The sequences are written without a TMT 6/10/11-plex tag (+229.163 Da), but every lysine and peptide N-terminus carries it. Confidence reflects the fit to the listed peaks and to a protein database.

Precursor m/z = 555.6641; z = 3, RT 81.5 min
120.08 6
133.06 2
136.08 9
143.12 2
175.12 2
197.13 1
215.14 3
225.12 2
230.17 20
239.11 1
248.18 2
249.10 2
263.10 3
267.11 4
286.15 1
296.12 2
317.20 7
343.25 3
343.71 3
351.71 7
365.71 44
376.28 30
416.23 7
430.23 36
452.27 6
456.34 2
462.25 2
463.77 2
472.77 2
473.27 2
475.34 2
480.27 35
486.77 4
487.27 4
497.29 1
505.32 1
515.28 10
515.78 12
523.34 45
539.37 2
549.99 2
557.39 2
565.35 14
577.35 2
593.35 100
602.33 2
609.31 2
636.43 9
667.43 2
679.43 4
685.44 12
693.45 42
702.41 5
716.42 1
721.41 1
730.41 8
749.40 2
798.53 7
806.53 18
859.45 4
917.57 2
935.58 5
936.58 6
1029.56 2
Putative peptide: SYLHELGIFK (0.99)
Calculated monoisotopic mass: 1663.9703 Da | Cleavages seen: 9 of 9 | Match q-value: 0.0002 | Observed mass: 1663.970 Da
Peak labels:
120.08,F immonium
136.08,Y immonium
230.17,whole tag
239.11,HE-28 internal
249.10,HE-18 internal
267.11,HE internal
317.20,b1
365.71,b4(2+)
376.28,y1
430.23,b5(2+)
452.27,a2
462.25,b2-18
480.27,b2
486.77,b6(2+)
487.27,b6(2+) isotope
515.28,b7(2+)
515.78,b7(2+) isotope
523.34,y2
565.35,a3
593.35,b3
636.43,y3
693.45,y4
702.41,a4
730.41,b4
806.53,y5
859.45,b5
917.57,y6-18
935.58,y6
936.58,y6 isotope
1029.56,b7

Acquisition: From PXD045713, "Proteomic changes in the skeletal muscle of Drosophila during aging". The biological source of the sample is Drosophila melanogaster. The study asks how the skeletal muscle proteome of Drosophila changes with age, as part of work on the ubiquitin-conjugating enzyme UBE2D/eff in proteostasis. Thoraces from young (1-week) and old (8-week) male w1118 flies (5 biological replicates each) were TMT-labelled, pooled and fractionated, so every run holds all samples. Conditions of this sample: run type: fraction series; strain: w1118; material: thorax (skeletal muscle), male; mixed conditions: age 1 week and 8 weeks; fraction: 11. Digestion: trypsin. Peptides were fragmented with HCD and the spectra were recorded on Orbitrap Fusion.